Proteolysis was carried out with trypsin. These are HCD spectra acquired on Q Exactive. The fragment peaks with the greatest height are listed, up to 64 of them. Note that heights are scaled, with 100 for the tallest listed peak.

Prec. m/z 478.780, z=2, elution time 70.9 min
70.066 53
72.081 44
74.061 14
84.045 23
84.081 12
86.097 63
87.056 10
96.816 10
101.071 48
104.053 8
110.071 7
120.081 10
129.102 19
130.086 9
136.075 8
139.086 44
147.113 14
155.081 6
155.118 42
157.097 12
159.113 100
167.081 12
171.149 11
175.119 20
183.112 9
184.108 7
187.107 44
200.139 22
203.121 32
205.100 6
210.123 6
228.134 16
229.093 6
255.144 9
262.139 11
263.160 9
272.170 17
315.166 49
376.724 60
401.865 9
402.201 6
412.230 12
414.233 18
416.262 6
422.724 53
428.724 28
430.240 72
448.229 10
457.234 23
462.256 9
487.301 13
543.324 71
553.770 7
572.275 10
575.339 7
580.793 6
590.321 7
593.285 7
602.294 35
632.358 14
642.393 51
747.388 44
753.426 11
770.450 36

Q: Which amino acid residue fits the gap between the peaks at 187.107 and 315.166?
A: A residue mass of 128.059, that of glutamine (Q), matches the observed gap of 128.059.

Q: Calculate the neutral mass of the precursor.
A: First m/z − 1.00728, then × 2: 955.545 Da.

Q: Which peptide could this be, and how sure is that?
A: SVQVLGTPR (confidence 99%)

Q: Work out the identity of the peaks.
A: 159.113 = a2 | 430.240 = y4 | 543.324 = y5 | 86.097 = Imm-L/I | 376.724 = y7-H2O(2+) | 70.066 = Imm-P | 642.393 = y6 | 315.166 = b3 | 101.071 = Imm-Q | 187.107 = b2 | 72.081 = Imm-V | 770.450 = y7 | 84.045 = Imm-Q-NH3 | 200.139 = VQ-CO internal | 175.119 = y1 | 414.233 = b4 | 272.170 = y2 | 228.134 = VQ internal | 74.061 = Imm-T | 412.230 = y4-H2O | 753.426 = y7-NH3 | 255.144 = y2-NH3 | 263.160 = y5-H2O(2+)

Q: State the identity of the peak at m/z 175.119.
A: Peak m/z 175.119 -> y1: the last residue (R), charge 1+.

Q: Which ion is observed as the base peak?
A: At m/z 159.113: a2, corresponding to the first 2 residues (SV), charge 1+, minus CO.

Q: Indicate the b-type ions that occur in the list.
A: b2, b3 and b4.

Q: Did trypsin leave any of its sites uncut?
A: No, none.